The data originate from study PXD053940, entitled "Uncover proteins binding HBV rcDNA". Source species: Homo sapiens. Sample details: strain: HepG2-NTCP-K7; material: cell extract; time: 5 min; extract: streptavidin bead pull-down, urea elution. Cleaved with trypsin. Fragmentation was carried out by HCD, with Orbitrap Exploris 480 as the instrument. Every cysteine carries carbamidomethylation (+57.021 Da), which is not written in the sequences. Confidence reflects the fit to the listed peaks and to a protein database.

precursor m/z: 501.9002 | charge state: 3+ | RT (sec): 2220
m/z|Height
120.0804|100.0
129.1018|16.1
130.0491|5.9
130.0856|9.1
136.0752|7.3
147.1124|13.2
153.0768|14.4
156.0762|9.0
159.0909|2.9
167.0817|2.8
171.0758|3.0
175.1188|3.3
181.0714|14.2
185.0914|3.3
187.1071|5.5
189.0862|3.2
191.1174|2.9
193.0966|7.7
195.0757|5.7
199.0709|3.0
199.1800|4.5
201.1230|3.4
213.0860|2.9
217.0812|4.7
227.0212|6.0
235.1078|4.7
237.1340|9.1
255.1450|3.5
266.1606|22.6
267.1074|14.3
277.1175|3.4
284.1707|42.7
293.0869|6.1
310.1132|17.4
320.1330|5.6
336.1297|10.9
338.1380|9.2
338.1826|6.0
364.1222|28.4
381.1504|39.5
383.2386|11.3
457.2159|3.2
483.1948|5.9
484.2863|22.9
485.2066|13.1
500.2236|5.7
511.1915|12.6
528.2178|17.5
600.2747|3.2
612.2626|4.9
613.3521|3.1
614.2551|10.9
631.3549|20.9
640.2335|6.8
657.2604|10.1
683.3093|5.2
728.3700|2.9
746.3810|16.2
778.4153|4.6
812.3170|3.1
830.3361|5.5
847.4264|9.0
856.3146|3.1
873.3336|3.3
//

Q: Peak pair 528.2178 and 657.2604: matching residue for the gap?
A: The difference is 129.0426, which corresponds to glutamate (E), residue mass 129.0426.

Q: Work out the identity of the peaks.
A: 147.1124 y1+; 284.1707 y2+; 383.2386 y3+; 484.2863 y4+; 631.3549 y5+; 746.3810 y6+; 847.4264 y7+; 181.0714 b1+; 310.1132 b2+; 381.1504 b3+; 528.2178 b4+; 657.2604 b5+; 873.3336 b7+; 129.1018 y1-H2O+; 130.0856 y1-NH3+; 266.1606 y2-H2O+; 728.3700 y6-H2O+; 153.0768 a1+; 500.2236 a4+; 189.0862 internal TD-CO; 199.0709 internal TD-H2O; 201.1230 internal TV; 217.0812 internal TD; 237.1340 internal VH; 277.1175 internal FE; 338.1826 internal TVH; 120.0804 imm. F

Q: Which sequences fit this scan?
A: [+43.0058]-HEAFETDFTVHK, 0.90

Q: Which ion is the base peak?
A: The peak at m/z 120.0804 is imm. F: the immonium ion of phenylalanine.